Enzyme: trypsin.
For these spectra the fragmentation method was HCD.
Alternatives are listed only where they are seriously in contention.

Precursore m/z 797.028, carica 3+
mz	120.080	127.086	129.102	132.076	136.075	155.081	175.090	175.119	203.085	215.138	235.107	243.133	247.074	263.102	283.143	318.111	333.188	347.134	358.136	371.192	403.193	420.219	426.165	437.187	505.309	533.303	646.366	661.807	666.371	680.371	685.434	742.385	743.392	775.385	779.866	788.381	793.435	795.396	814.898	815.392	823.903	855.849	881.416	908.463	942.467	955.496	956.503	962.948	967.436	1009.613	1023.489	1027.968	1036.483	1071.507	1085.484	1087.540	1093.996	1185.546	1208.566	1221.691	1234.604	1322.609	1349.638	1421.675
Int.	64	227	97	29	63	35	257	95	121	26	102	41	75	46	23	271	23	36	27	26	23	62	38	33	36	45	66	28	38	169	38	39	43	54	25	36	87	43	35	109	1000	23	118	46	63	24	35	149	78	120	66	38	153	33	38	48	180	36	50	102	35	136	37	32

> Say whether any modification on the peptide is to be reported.
Negative.

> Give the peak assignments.
- y1 +R, 175.119
- y3 +GT, 333.188
- y4 +S, 420.219
- y5 +I, 533.303
- y6 +F, 680.371
- y7 +D, 795.396
- y8 +F, 942.467
- y9 +E, 1071.507
- y10 +N, 1185.546
- y11 +H, 1322.609
- y11(2+), 661.807
- y13(2+) +AR, 775.385
- y14(2+) +P, 823.903
- y15(2+) +D, 881.416
- y16(2+) +Y, 962.948
- y17(2+) +F, 1036.483
- y18(2+) +D, 1093.996
- b2 +AM, 203.085
- b3 +D, 318.111
- y4-NH3, 403.193
- y14-H2O(2+), 814.898
- y14-NH3(2+), 815.392
- y17-NH3(2+), 1027.968
- y18-NH3(2+), 1085.484
- a2, 175.090
- internal DF-CO, 235.107
- internal MD, 247.074
- internal DF, 263.102
- internal DFY, 426.165
- immonium F, 120.080
- immonium Y, 136.075

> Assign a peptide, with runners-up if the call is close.
- AMDFYDPARHNEFDFISGTR (very high)

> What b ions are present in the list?
b2 and b3.

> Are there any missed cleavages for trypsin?
The number of missed sites is 1: after R9.

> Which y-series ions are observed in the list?
y1, y3, y4, y5, y6, y7, y8, y9, y10, y11, y13, y14, y15, y16, y17 and y18.

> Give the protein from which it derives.
Bifunctional 3'-phosphoadenosine 5'-phosphosulfate synthase 2 (PAPSS2, O95340), residues 561 to 580.